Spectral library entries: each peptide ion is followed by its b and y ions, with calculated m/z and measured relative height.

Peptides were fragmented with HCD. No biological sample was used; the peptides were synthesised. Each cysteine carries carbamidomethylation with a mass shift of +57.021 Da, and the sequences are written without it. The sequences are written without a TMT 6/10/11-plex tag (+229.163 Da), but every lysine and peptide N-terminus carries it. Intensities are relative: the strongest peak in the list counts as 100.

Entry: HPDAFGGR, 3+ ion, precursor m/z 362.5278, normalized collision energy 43
* Peak: 175.119 / 89 y1
* Peak: 184.118 / 18 b1 2+
* Peak: 232.140 / 10 y2
* Peak: 232.645 / 2 b2 2+
* Peak: 289.162 / 45 y3
* Peak: 290.158 / 26 b3 2+
* Peak: 367.229 / 100 b1
* Peak: 436.230 / 20 y4
* Peak: 507.267 / 31 y5
* Peak: 579.309 / 9 b3
* Peak: 622.294 / 13 y6

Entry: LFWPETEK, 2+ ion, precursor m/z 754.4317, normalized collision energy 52
* Peak: 343.254 / 100 b1
* Peak: 376.276 / 17 y1
* Peak: 490.323 / 22 b2
* Peak: 505.318 / 4 y2
* Peak: 606.366 / 4 y3
* Peak: 735.409 / 2 y4
* Peak: 832.461 / 3 y5

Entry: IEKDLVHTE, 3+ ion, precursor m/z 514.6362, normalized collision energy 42
* Peak: 148.060 / 7 y1
* Peak: 249.108 / 8 y2
* Peak: 343.254 / 3 b1
* Peak: 386.167 / 3 y3
* Peak: 415.281 / 2 b3 2+
* Peak: 472.297 / 7 b2
* Peak: 472.794 / 100 b4 2+
* Peak: 529.337 / 47 b5 2+
* Peak: 578.871 / 24 b6 2+
* Peak: 944.582 / 3 b4
* Peak: 1057.666 / 2 b5

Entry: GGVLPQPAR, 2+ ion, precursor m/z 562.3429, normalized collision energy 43
* Peak: 175.119 / 51 y1
* Peak: 246.156 / 5 y2
* Peak: 287.192 / 6 b1
* Peak: 343.209 / 17 y3
* Peak: 344.213 / 20 b2
* Peak: 443.282 / 76 b3
* Peak: 471.267 / 1 y4
* Peak: 556.366 / 100 b4
* Peak: 568.320 / 23 y5
* Peak: 653.418 / 4 b5
* Peak: 681.404 / 8 y6
* Peak: 780.473 / 2 y7
* Peak: 781.477 / 20 b6
* Peak: 837.494 / 4 y8